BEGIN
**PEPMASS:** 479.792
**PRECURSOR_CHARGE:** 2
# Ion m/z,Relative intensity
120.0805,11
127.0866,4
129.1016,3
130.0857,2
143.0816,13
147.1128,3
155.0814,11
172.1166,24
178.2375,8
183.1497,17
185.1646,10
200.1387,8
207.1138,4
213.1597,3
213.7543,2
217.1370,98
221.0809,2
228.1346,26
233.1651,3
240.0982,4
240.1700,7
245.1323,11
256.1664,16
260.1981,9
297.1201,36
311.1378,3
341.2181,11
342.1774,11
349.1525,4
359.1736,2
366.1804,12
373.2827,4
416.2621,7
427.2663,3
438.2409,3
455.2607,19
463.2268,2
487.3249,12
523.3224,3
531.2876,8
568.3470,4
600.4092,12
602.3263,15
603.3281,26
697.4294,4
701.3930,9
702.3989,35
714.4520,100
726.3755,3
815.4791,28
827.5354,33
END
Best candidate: MINLNILK
How sure: confident, 99%
Alternatives: -
Modified residues: none
Formula: C43H79N11O11S
Calculated mass: 957.5681 Da
Bond coverage: 7 of 7
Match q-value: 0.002
Protein match: 1-acyl-sn-glycerol-3-phosphate acyltransferase gamma-like (LOC113502539, A0A7E5WGW5)
Taxon: Trichoplusia ni
Precursor neutral mass: 957.569 Da
Stretches of unproven order: none
Ion assignments: {"y1": 147.1128, "y2": 260.1981, "y3": 373.2827, "y4": 487.3249, "y5": 600.4092, "y6": 714.4520, "y7": 827.5354, "b2": 245.1323, "b3": 359.1736, "y1-H2O": 129.1016, "y1-NH3": 130.0857, "y6-NH3": 697.4294, "a2": 217.1370, "internal-IN-CO": 200.1387, "internal-IN": 228.1346, "internal-INL": 341.2181, "internal-NLN": 342.1774, "internal-INLN": 455.2607}

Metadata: Organisms in this study: Spodoptera frugiperda and Trichoplusia ni. Recorded for this sample: strain: High Five; material: cells; extract: tryptic peptides, high pH reversed-phase prefractionated; method: MaxQuant Andromeda peak list, HCD FTMS. Proteins were digested with trypsin. The software merged each recognised isotope cluster into one peak at charge 1.